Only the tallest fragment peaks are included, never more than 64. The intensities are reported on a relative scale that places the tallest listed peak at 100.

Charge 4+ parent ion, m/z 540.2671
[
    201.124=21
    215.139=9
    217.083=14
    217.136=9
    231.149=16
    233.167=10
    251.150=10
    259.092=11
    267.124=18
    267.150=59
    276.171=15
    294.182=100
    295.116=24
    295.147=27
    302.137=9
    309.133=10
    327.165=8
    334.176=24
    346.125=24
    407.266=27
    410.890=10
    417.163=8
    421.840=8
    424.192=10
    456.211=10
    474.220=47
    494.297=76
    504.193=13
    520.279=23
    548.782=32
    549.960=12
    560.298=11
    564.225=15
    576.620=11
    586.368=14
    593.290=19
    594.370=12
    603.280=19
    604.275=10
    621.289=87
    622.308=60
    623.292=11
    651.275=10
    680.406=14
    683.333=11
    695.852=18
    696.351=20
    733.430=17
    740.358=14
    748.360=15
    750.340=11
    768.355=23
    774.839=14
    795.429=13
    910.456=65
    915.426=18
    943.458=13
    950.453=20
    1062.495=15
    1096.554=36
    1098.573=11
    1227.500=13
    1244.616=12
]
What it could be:
1. KSEEFFFFK[Carboxymethyl]DDSVSLFK (0.75)
Neutral mass: 2157.039 Da
Fragment matches: 294.182 -> y2, 407.266 -> y3, 494.297 -> y4, 680.406 -> y6, 795.429 -> y7, 910.456 -> y8, 1096.554 -> y9, 548.782 -> y9^2, 622.308 -> y10^2, 695.852 -> y11^2, 474.220 -> b4, 621.289 -> b5, 768.355 -> b6, 915.426 -> b7, 1062.495 -> b8, 276.171 -> y2-18, 327.165 -> b3-18, 456.211 -> b4-18, 603.280 -> b5-18, 750.340 -> b6-18, 774.839 -> b12-17^2, 593.290 -> a5, 740.358 -> a6, 201.124 -> internal-SL, 217.083 -> internal-SE, 259.092 -> internal-EE, 267.150 -> internal-FF-28, 295.147 -> internal-FF, 302.137 -> internal-K[Carboxymethyl]D, 334.176 -> internal-FK[Carboxymethyl], 346.125 -> internal-SEE, 417.163 -> internal-K[Carboxymethyl]DD, 504.193 -> internal-K[Carboxymethyl]DDS, 696.351 -> y11^2 13C

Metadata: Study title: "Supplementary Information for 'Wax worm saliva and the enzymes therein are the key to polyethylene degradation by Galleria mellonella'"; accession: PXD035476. The sample is from Galleria mellonella. Saliva diluted in Tris-Cl/NaCl/DTT/glycerol buffer; tryptic peptides separated on Easy-nLC 1000 with PepMap C18 (15 cm), 60 min gradient; Q Exactive HF, data-dependent top-15 HCD, positive mode; Sequest/Proteome Discoverer search. The sample: material: saliva; time: larva; medium: beeswax. The peptides result from digestion with trypsin. The peptides were measured on Q Exactive HF.